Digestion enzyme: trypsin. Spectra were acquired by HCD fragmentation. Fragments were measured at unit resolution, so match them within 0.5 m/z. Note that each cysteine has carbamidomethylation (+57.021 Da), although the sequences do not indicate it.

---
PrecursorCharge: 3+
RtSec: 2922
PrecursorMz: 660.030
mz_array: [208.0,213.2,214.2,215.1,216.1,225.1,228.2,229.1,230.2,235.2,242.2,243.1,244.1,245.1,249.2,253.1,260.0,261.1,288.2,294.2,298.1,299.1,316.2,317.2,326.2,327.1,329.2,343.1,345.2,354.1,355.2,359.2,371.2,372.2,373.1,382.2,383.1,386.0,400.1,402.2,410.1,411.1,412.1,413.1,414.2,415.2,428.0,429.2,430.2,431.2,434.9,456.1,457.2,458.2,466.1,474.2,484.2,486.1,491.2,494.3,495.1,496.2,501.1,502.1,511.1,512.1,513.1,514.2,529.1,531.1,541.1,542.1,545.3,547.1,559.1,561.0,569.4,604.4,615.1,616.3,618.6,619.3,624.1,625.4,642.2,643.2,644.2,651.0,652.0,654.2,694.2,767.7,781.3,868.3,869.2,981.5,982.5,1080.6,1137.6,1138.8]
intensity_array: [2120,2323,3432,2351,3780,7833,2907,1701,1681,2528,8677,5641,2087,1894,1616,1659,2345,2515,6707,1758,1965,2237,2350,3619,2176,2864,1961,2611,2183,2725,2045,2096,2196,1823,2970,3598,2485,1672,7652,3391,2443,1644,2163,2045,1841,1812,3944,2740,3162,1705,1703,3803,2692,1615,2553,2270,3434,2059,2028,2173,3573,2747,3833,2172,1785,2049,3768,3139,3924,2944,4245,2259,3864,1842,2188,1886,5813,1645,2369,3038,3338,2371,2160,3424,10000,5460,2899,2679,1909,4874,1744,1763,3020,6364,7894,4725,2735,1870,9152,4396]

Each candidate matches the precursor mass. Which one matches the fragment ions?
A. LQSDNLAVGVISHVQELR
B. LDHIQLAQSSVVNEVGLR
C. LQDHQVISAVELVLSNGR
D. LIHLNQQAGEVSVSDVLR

A, that is, LQSDNLAVGVISHVQELR.

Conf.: confident, 99%
Labelled peaks: 288.2 [y(2)], 545.3 [y(4)], 868.3 [y(7)], 434.9 [y(7)^2], 981.5 [y(8)], 1080.6 [y(9)], 1137.6 [y(10)], 569.4 [y(10)^2], 619.3 [y(11)^2], 869.2 [y(16)^2], 242.2 [b(2)], 329.2 [b(3)], 225.1 [b(2)-17], 214.2 [a(2)], 541.1 [y(9)^2 or b(5)-17], 781.3 [y(6) or b(15)^2], 982.5 [y(8) M+1], 1138.8 [y(10) M+1]